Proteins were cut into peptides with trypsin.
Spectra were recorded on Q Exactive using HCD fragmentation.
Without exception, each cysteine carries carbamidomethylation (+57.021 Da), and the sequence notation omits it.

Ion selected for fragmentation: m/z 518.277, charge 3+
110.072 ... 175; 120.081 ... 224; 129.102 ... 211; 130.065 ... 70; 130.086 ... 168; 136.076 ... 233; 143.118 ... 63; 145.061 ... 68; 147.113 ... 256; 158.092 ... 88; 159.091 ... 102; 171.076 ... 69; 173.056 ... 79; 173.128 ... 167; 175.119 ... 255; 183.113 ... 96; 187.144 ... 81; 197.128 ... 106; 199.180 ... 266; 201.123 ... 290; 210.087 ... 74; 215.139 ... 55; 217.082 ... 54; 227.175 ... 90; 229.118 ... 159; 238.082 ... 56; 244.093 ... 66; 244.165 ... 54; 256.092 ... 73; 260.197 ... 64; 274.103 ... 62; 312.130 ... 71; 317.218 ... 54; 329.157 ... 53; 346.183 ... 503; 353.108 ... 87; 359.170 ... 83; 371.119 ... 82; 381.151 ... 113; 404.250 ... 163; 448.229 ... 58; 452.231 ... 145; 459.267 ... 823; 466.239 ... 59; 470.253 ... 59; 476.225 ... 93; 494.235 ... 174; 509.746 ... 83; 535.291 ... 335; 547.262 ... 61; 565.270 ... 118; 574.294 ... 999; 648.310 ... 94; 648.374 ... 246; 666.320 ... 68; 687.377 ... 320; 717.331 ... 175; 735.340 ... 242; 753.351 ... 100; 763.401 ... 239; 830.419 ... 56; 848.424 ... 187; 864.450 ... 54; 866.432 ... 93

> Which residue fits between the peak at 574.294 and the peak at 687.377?
Taking the difference yields 113.083, in agreement with leucine or isoleucine (L/I), residue mass 113.084.

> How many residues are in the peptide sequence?
Peptide length = 15 residues.

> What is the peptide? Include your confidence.
EGHGIATSLIDLGNR - confident

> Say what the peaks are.
imm. H (110.072); y1-17 (158.092); int(SL-28) (173.128); y1 (175.119); int(SL-18) (183.113); int(LI-28) (199.180); int(SL) (201.123); int(LI) (227.175); int(ID) (229.118); y3-17 (329.157); y3 (346.183); b4 (381.151); y4 (459.267); a5 (466.239); b5-18 (476.225); b5 (494.235); b6-18 (547.262); b6 (565.270); y5 (574.294); b7-18 (648.310); b7 (666.320); y6 (687.377); b8-18 (735.340); b8 (753.351); b9-18 (848.424); b9 (866.432)

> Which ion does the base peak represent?
m/z: 574.294 | Ion: y5 | Description: the last 5 residues (DLGNR), charge 1+

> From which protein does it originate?
L-arabinose isomerase (araA, A0A414QRU5, Roseburia inulinivorans), residues 389 to 403.